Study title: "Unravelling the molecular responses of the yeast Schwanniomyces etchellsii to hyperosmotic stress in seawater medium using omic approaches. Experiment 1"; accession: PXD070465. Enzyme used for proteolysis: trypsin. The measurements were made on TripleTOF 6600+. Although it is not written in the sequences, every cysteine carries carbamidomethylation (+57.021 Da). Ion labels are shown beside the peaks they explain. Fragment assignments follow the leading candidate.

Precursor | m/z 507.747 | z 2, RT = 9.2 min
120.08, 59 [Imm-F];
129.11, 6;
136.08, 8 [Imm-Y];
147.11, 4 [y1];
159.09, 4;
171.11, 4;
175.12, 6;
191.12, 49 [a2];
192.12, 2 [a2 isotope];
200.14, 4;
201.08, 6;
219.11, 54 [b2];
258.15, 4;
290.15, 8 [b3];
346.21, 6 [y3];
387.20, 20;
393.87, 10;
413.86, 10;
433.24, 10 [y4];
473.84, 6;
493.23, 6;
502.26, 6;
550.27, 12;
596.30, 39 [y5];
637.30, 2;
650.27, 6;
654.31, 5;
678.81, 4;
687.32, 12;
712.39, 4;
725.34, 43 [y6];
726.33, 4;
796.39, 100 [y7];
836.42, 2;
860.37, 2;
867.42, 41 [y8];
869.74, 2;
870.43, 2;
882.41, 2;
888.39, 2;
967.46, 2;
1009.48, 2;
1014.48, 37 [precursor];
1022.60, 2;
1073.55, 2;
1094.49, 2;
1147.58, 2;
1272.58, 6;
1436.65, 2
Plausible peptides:
1) FAAEYSQAK	99%
Modified residues: none; Share of listed intensity explained: 73%; Cleavages seen: 7 of 8; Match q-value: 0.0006; Residues whose order the peaks leave open: Q7-A8